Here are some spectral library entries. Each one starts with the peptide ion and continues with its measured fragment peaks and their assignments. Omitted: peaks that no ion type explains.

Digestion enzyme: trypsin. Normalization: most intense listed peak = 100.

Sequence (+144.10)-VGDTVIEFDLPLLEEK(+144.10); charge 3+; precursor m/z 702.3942
[86.096,100] "L/I immonium"
[872.525,54] "y6"
[616.342,52] "b5"
[120.081,40] "F immonium"
[662.388,37] "y4"
[729.427,36] "b6"
[183.149,34] "int LP-CO"
[211.144,31] "int LP"
[291.217,30] "y1"
[549.303,26] "y3"
[416.229,24] "b3"
[420.261,23] "y2"
[858.473,22] "b7"
[1120.556,20] "b9"
[517.278,20] "b4"
[531.293,15] "y3-H2O"
[436.763,15] "y6++"
[598.330,14] "b5-H2O"
[263.103,14] "int FD"
[102.055,13] "E immonium"
[243.134,11] "int IE"
[84.044,10] "E-H2O immonium"
[775.465,9] "y5"
[588.346,9] "a5"
[402.251,9] "y2-H2O"
[499.263,5] "b4-H2O"
[324.229,5] "int LPL"
[326.170,5] "int DLP"
[201.122,4] "int TV"
[615.340,3] "y9-H2O++"
[88.039,2] "D immonium"
[215.140,2] "int IE-CO"
Estimated confidence: confident, 99%